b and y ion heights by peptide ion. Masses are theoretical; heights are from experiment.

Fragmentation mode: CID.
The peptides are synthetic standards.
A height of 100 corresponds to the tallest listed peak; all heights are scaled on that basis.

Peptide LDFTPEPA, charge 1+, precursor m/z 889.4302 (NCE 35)
413.203 <68.0> [y4]
477.234 <20.0> [b4]
514.251 <8.0> [y5]
574.287 <2.0> [b5]
661.319 <8.0> [y6]
703.330 <100.0> [b6]
776.346 <2.0> [y7]
800.383 <4.0> [b7]

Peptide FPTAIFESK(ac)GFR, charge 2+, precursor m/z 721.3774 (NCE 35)
245.128 <4.0> [b2]
322.187 <2.0> [y2]
346.176 <5.0> [b3]
379.209 <17.0> [y3]
383.198 <6.0> [y6 2+]
417.213 <10.0> [b4]
456.732 <2.0> [y7 2+]
513.274 <8.0> [y8 2+]
530.297 <26.0> [b5]
532.277 <1.0> [b9 2+]
549.314 <19.0> [y4]
599.317 <7.0> [y10 2+]
634.322 <1.0> [b11 2+]
636.346 <38.0> [y5]
647.843 <38.0> [y11 2+]
677.366 <14.0> [b6]
765.389 <31.0> [y6]
806.408 <14.0> [b7]
893.440 <6.0> [b8]
912.457 <100.0> [y7]
1025.542 <39.0> [y8]
1063.546 <5.0> [b9]
1096.579 <17.0> [y9]
1120.567 <2.0> [b10]
1197.626 <21.0> [y10]
1267.636 <5.0> [b11]

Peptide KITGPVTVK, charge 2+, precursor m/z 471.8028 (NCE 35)
147.113 <6.0> [y1]
242.186 <9.0> [b2]
246.181 <6.0> [y2]
343.234 <4.0> [b3]
347.229 <7.0> [y3]
349.216 <1.0> [b7 2+]
398.750 <2.0> [b8 2+]
400.255 <2.0> [b4]
407.755 <4.0> [y8 2+]
446.297 <1.0> [y4]
543.350 <6.0> [y5]
596.377 <6.0> [b6]
600.372 <16.0> [y6]
697.424 <8.0> [b7]
701.419 <100.0> [y7]
796.493 <22.0> [b8]
814.503 <60.0> [y8]

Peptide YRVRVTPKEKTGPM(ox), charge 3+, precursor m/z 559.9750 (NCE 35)
263.106 <28.0> [y2]
288.174 <20.0> [b4 2+]
320.127 <24.0> [y3]
337.708 <4.0> [b5 2+]
388.232 <20.0> [b6 2+]
403.707 <4.0> [y7 2+]
421.175 <12.0> [y4]
452.234 <36.0> [y8 2+]
500.806 <24.0> [b8 2+]
502.758 <8.0> [y9 2+]
549.270 <100.0> [y5]
565.327 <12.0> [b9 2+]
629.375 <68.0> [b10 2+]
630.342 <56.0> [y11 2+]
678.313 <20.0> [y6]
679.899 <36.0> [b11 2+]
708.410 <72.0> [b12 2+]
756.936 <12.0> [b13 2+]
757.927 <20.0> [y13 2+]
903.460 <12.0> [y8]

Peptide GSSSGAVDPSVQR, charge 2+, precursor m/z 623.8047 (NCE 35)
303.178 <9.0> [y2]
319.125 <2.0> [b4]
376.146 <3.0> [b5]
402.246 <5.0> [y3]
447.183 <10.0> [b6]
489.278 <3.0> [y4]
508.262 <6.0> [y10 2+]
546.252 <27.0> [b7]
551.778 <10.0> [y11 2+]
586.331 <84.0> [y5]
661.279 <35.0> [b8]
701.358 <100.0> [y6]
800.426 <58.0> [y7]
845.364 <2.0> [b10]
871.463 <16.0> [y8]
928.485 <19.0> [y9]
944.432 <8.0> [b11]
1015.517 <3.0> [y10]
1072.491 <4.0> [b12]

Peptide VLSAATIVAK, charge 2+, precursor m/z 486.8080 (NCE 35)
147.113 <2.0> [y1]
213.160 <29.0> [b2]
218.150 <1.0> [y2]
300.192 <4.0> [b3]
301.697 <1.0> [y6 2+]
317.218 <3.0> [y3]
371.229 <8.0> [b4]
380.732 <2.0> [y8 2+]
430.302 <4.0> [y4]
437.274 <3.0> [y9 2+]
442.266 <4.0> [b5]
531.350 <6.0> [y5]
543.314 <1.0> [b6]
602.387 <11.0> [y6]
656.398 <2.0> [b7]
673.424 <8.0> [y7]
755.466 <1.0> [b8]
760.456 <100.0> [y8]
826.503 <2.0> [b9]
873.540 <2.0> [y9]

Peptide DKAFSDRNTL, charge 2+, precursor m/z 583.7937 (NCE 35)
233.150 <2.9> [y2]
244.129 <13.0> [b2]
309.664 <1.4> [y5 2+]
315.166 <14.5> [b3]
347.193 <2.9> [y3]
353.180 <2.9> [y6 2+]
410.701 <4.3> [b7 2+]
426.714 <5.8> [y7 2+]
462.235 <23.2> [b4]
467.723 <10.1> [b8 2+]
503.294 <31.9> [y4]
518.246 <76.8> [b9 2+]
526.280 <100.0> [y9 2+]
549.267 <4.3> [b5]
618.321 <13.0> [y5]
664.294 <21.7> [b6]
705.353 <53.6> [y6]
820.395 <5.8> [b7]
852.421 <84.1> [y7]
923.458 <91.3> [y8]
934.438 <7.2> [b8]
1035.485 <4.3> [b9]

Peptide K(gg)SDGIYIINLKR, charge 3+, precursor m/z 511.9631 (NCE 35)
175.119 <14.0> [y1]
265.674 <8.0> [y4 2+]
303.214 <15.0> [y2]
322.216 <29.0> [y5 2+]
330.177 <10.0> [b2]
378.758 <25.0> [y6 2+]
389.690 <6.0> [b6 2+]
416.298 <22.0> [y3]
445.204 <8.0> [b3]
446.232 <11.0> [b7 2+]
460.290 <30.0> [y7 2+]
502.226 <8.0> [b4]
502.774 <19.0> [b8 2+]
516.832 <1.0> [y8 2+]
530.341 <88.0> [y4]
545.343 <26.0> [y9 2+]
559.796 <7.0> [b9 2+]
602.856 <100.0> [y10 2+]
615.310 <33.0> [b5]
616.338 <16.0> [b10 2+]
643.425 <89.0> [y5]
646.372 <60.0> [y11 2+]
680.385 <3.0> [b11 2+]
756.509 <24.0> [y6]
778.373 <62.0> [b6]
891.457 <31.0> [b7]
919.572 <10.0> [y7]
1004.541 <3.0> [b8]
1089.678 <1.0> [y9]
1118.584 <1.0> [b9]
1231.668 <2.0> [b10]

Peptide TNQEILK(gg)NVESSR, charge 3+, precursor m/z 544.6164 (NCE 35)
175.119 <1.0> [y1]
216.098 <8.0> [b2]
239.616 <1.0> [y4 2+]
262.151 <2.0> [y2]
289.151 <1.0> [y5 2+]
344.156 <4.0> [b3]
346.172 <2.0> [y6 2+]
349.183 <17.0> [y3]
467.241 <34.0> [y7 2+]
471.256 <7.0> [b7 2+]
473.199 <11.0> [b4]
478.226 <100.0> [y4]
523.783 <45.0> [y8 2+]
528.278 <8.0> [b8 2+]
577.294 <33.0> [y5]
580.325 <15.0> [y9 2+]
586.283 <24.0> [b5]
642.333 <3.0> [b10 2+]
644.846 <21.0> [y10 2+]
685.849 <1.0> [b11 2+]
691.337 <26.0> [y6]
699.367 <23.0> [b6]
708.876 <26.0> [y11 2+]
729.365 <2.0> [b12 2+]
765.897 <3.0> [y12 2+]
933.475 <1.0> [y7]
941.505 <4.0> [b7]

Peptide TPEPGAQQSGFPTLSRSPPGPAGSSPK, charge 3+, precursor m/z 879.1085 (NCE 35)
328.150 <3.8> [b3]
482.225 <1.9> [b5]
612.820 <1.9> [y13 2+]
669.362 <1.9> [y14 2+]
768.412 <32.1> [y16 2+]
797.415 <3.8> [y9]
841.947 <5.7> [y17 2+]
870.457 <15.1> [y18 2+]
871.429 <1.9> [b17 2+]
894.468 <7.6> [y10]
913.973 <28.3> [y19 2+]
978.003 <28.3> [y20 2+]
981.500 <3.8> [y11]
1042.032 <15.1> [y21 2+]
1077.551 <7.6> [y22 2+]
1100.501 <3.8> [b11]
1106.061 <11.3> [y23 2+]
1154.588 <100.0> [y24 2+]
1196.580 <3.8> [b25 2+]
1219.109 <13.2> [y25 2+]

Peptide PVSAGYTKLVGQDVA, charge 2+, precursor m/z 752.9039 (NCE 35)
284.160 <8.0> [b3]
304.150 <3.0> [y3]
355.198 <7.0> [b4]
412.219 <3.0> [b5]
415.243 <1.0> [y8 2+]
432.209 <2.0> [y4]
459.258 <2.0> [b9 2+]
489.230 <11.0> [y5]
508.792 <1.0> [b10 2+]
537.303 <2.0> [b11 2+]
547.298 <6.0> [y10 2+]
575.282 <24.0> [b6]
588.299 <11.0> [y6]
601.332 <16.0> [b12 2+]
611.327 <5.0> [y12 2+]
654.843 <7.0> [y13 2+]
658.846 <63.0> [b13 2+]
676.330 <12.0> [b7]
701.383 <10.0> [y7]
704.378 <5.0> [y14 2+]
708.380 <100.0> [b14 2+]
804.425 <10.0> [b8]
829.478 <11.0> [y8]
917.509 <21.0> [b9]
930.525 <20.0> [y9]
1016.578 <82.0> [b10]
1073.599 <8.0> [b11]
1093.589 <10.0> [y10]
1150.610 <19.0> [y11]
1201.658 <11.0> [b12]
1221.647 <6.0> [y12]
1308.679 <19.0> [y13]
1316.684 <3.0> [b13]

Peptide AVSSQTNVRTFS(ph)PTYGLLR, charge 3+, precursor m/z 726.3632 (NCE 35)
258.145 <4.0> [b3]
288.203 <6.0> [y2]
311.190 <2.0> [y5 2+]
345.177 <5.0> [b4]
401.287 <4.0> [y3]
410.240 <10.0> [y7 2+]
458.309 <12.0> [y4]
472.251 <6.0> [b9 2+]
473.235 <6.0> [b5]
493.739 <3.0> [y8 2+]
522.775 <6.0> [b10 2+]
567.273 <11.0> [y9 2+]
574.283 <8.0> [b6]
596.309 <12.0> [b11 2+]
617.797 <13.0> [y10 2+]
621.372 <22.0> [y5]
679.809 <14.0> [b12 2+]
688.326 <50.0> [b7]
695.848 <41.0> [y11 2+]
745.382 <17.0> [y12 2+]
778.859 <5.0> [b14 2+]
787.394 <13.0> [b8]
802.403 <28.0> [y13 2+]
819.472 <22.0> [y7]
852.927 <87.0> [y14 2+]
860.391 <10.0> [b15 2+]
888.901 <11.0> [b16 2+]
916.956 <9.0> [y15 2+]
943.496 <10.0> [b9]
945.443 <29.0> [b17 2+]
960.472 <40.0> [y16 2+]
986.471 <26.0> [y8]
1001.985 <29.0> [b18 2+]
1003.988 <100.0> [y17 2+]
1044.543 <11.0> [b10]
1053.523 <28.0> [y18 2+]
1133.539 <2.0> [y9]
1191.612 <6.0> [b11]
1234.587 <3.0> [y10]

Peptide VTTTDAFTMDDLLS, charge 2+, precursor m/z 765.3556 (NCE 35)
403.219 <4.1> [b4]
447.245 <4.1> [y4]
518.246 <10.2> [b5]
562.272 <18.4> [y5]
589.283 <22.4> [b6]
693.312 <32.7> [y6]
794.360 <100.0> [y7]
837.399 <26.5> [b8]
941.428 <30.6> [y8]
968.439 <40.8> [b9]
1012.466 <12.2> [y9]
1083.466 <16.3> [b10]
1127.493 <4.1> [y10]
1198.493 <10.2> [b11]
1228.540 <2.0> [y11]
1311.577 <61.2> [b12]